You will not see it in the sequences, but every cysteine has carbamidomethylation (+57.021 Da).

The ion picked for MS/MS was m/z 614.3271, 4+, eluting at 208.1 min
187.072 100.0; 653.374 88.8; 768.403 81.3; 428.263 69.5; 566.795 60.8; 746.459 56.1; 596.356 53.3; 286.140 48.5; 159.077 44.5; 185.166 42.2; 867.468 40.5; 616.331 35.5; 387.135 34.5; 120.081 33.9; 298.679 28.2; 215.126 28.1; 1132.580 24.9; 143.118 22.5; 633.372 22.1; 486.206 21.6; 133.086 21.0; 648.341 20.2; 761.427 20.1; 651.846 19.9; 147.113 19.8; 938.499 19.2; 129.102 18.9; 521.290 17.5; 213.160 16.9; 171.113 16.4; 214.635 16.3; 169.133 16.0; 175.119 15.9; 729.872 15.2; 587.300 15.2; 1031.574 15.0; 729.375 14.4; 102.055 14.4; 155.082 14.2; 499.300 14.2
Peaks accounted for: y1 +R = 175.119, y4 +PVG = 428.263, y4++ = 214.635, y5 +A = 499.300, y6 +P = 596.356, y6++ = 298.679, y7 +G = 653.374, y8 +D = 768.403, y9 +V = 867.468, y10 +A = 938.499, b2 +DA = 187.072, b3 +V = 286.140, a2 = 159.077, internal AV-CO = 143.118, internal GP = 155.082, internal AV = 171.113, internal PCE = 387.135, internal PCEV = 486.206, internal PATLHL = 633.372, Imm-E = 102.055
Best candidate: DAVPATLHLLPCEVAVDGPAPVGR (prob. 0.90)
PTMs: only the fixed ones
Elemental formula: C108H176N30O33S
Share of listed intensity explained: 60%
Backbone bonds with an ion: 10 of 23
Source protein: Ribonuclease H2 subunit C (RNASEH2C, Q8TDP1)
Residues: 23-46
Precursor neutral mass: 2453.279 Da

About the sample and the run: Taxon: Homo sapiens. Recorded for this sample: material: colorectal tissue, microdissected cells (FFPE); clinical group: adenoma. Protease used: trypsin. Method used for fragmentation: HCD.